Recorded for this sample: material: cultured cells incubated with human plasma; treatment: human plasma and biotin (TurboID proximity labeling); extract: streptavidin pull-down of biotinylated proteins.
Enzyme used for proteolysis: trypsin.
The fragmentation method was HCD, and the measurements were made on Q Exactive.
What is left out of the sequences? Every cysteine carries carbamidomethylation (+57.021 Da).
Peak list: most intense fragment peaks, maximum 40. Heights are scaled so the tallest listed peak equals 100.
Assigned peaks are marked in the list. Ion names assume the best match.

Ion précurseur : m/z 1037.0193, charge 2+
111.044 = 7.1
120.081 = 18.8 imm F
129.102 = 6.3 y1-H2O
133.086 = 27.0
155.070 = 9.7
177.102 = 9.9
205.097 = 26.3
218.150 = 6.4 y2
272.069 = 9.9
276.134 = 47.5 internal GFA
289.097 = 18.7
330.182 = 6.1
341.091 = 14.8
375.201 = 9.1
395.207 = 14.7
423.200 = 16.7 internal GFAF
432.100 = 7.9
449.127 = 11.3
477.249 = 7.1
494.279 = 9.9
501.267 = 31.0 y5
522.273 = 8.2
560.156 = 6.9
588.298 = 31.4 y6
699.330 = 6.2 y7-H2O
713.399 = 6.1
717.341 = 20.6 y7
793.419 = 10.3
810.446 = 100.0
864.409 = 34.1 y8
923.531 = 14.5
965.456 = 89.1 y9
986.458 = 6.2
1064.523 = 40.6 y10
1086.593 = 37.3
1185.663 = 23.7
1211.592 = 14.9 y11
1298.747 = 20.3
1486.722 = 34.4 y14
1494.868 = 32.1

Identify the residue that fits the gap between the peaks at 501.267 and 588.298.
Difference 87.031, in line with serine (S) (residue mass 87.032).

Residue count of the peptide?
Its length is 19 residues.

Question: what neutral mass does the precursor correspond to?
The expression (m/z − 1.00728) × 2 evaluates to 2072.024 Da.

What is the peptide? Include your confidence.
TNKSRGFAFVTFESPADAK
Posterior probability: 99%
Likely co-fragmented peptide: ECCQPVLVYIPPQAELR [z=2] - y7 810.446 | y8 923.531 | y9 1086.593 | y10 1185.663 | y11 1298.747 | y13 1494.868